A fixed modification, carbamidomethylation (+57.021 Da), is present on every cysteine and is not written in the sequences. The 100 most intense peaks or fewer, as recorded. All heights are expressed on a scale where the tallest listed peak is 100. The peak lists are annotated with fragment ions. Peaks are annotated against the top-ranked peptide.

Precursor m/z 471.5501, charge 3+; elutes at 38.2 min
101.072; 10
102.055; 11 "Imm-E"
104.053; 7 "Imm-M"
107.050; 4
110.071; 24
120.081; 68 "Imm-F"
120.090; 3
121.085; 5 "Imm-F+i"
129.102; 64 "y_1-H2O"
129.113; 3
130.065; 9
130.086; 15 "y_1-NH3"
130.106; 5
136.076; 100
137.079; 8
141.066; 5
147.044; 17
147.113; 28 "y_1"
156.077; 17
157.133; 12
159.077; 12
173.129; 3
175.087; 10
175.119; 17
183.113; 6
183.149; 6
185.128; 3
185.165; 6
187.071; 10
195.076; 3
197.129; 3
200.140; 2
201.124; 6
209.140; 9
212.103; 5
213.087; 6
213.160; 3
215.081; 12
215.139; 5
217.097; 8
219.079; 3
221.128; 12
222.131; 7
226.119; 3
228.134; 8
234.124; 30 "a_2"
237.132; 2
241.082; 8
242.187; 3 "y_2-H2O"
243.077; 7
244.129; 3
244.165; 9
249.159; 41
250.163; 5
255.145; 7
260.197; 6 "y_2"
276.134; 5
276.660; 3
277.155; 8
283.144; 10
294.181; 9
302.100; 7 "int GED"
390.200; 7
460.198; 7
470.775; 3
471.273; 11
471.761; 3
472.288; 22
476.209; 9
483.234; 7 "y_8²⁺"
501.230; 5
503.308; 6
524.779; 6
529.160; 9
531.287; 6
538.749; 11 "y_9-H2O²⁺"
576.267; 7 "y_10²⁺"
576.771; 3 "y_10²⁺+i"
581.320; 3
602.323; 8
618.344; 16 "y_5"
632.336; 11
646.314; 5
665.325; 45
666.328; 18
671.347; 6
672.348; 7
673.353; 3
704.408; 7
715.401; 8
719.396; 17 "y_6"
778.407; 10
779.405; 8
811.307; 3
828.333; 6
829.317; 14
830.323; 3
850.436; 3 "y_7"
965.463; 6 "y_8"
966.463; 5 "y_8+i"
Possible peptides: {"NFGEDMTDDKLK": "high"}
Molecular formula: C59H93N15O23S | Calculated mass: 1411.6289 Da | Cleavages seen: 7 of 11 | Measured neutral mass: 1411.628 Da | Residues whose order the peaks leave open: N1-F2, G3-E4, D8-K10

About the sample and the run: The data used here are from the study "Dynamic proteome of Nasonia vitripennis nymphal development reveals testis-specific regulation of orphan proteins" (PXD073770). The specimen is from Nasonia vitripennis. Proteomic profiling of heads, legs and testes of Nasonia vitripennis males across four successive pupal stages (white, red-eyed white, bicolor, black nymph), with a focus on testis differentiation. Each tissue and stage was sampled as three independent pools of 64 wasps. The proteins were cleaved with trypsin. Recorded on Q Exactive HF.